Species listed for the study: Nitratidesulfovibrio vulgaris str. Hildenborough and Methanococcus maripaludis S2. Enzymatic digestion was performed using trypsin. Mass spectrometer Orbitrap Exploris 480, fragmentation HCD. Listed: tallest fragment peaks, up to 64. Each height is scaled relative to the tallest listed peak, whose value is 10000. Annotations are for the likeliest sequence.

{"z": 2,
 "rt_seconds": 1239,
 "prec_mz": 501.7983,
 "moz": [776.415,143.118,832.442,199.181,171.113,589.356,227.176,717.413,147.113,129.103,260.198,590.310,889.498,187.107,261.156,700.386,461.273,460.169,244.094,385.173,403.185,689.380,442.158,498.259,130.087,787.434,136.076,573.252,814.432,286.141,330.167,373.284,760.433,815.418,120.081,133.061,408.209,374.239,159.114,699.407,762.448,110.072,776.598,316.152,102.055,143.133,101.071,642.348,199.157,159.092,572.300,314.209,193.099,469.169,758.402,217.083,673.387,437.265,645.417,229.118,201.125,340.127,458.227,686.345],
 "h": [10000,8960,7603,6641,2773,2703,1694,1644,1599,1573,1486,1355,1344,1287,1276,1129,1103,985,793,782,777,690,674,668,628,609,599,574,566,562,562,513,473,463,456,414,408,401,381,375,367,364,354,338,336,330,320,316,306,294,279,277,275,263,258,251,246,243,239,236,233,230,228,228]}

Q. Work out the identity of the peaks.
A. {"776.415": "y7", "199.181": "a2", "227.176": "b2", "147.113": "y1", "129.103": "y1-H2O", "590.310": "y5", "889.498": "y8", "261.156": "y2", "461.273": "y4", "403.185": "internal-SVES", "689.380": "y6", "130.087": "y1-NH3", "330.167": "internal-ESI", "374.239": "y3", "316.152": "internal-SVE", "102.055": "imm. E", "572.300": "y5-H2O", "314.209": "b3", "758.402": "y7-H2O"}

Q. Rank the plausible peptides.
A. IISVESINK
Match probability: 0.99
Likely also present: GLDQSEILK (2+), giving b2 171.113, y2 260.198, b3 286.141, y3 373.284, y5 589.356, y6 717.413, y7 832.442